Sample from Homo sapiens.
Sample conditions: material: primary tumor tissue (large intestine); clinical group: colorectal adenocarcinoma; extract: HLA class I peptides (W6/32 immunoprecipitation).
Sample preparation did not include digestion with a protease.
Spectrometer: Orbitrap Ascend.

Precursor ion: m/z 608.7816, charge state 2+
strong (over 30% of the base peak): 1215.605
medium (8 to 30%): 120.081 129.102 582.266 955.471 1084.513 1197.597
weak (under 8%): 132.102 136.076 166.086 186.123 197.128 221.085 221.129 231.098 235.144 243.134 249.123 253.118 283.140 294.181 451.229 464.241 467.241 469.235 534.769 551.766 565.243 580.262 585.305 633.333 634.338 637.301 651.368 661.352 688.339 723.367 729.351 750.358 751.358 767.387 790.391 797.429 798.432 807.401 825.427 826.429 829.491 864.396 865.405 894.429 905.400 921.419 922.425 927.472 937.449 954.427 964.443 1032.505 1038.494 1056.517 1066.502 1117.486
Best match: VYKDMPETSF
Assignment confidence: fairly confident
Precursor mass error: +0.4 ppm | Explained intensity: 11% | Cleavages seen: 5 of 9 | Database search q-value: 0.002 | Observed mass: 1215.549 Da | Stretches of unproven order: K3-M5, P6-T8
Peak labels:
120.081 imm. F
136.076 imm. Y
166.086 y1
235.144 a2
253.118 y2
580.262 y5
637.301 b5
954.427 y8
964.443 b8
1117.486 y9
Probable second peptide in the scan: RYFDPANGKF, 2+, precursor 607.80. Ions: y2 294.181, b3 467.241, b4 582.266, y6 633.333, b6 750.358, b7 864.396, b8 921.419